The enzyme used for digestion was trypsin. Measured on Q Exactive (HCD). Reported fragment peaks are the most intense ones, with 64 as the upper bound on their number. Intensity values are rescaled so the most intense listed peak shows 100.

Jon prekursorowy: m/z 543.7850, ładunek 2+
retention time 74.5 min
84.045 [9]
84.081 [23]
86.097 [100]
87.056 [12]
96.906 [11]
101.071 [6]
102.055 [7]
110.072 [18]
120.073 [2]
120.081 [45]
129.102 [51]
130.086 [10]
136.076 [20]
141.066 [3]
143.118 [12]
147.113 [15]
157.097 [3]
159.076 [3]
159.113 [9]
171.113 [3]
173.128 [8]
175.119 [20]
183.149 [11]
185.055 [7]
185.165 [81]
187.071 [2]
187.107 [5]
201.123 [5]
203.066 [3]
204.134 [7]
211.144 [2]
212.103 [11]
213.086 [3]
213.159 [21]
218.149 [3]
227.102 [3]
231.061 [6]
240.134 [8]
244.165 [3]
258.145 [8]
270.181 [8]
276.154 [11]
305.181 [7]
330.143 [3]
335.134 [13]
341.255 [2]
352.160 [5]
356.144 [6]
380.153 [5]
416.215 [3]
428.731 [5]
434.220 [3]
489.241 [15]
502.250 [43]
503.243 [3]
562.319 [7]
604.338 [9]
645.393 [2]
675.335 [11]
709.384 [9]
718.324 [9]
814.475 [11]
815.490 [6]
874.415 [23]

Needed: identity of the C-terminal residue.
K, that is, lysine.

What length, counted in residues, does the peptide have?
Residue count: 10.

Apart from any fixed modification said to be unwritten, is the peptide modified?
Negative.

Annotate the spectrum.
- 147.113: y1 +K
- 276.154: y2 +E
- 502.250: y4 +PE
- 718.324: y6 +TD
- 874.415: y8 +GV
- 213.159: b2 +LV
- 270.181: b3 +G
- 129.102: y1-H2O
- 130.086: y1-NH3
- 258.145: y2-H2O
- 185.165: a2
- 157.097: internal-VG
- 173.128: internal-VT-CO
- 201.123: internal-VT
- 213.086: internal-DP
- 227.102: internal-PE
- 356.144: internal-PEE
- 84.045: imm. E-H2O
- 84.081: imm. K-NH3
- 86.097: imm. L/I
- 102.055: imm. E

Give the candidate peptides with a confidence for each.
LVGVTDPEEK (confident, 99%)

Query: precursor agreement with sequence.
That is an error of -4.6 ppm, since the calculated m/z is 543.7875.

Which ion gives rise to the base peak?
m/z 86.097: imm. L/I, the immonium ion of leucine or isoleucine.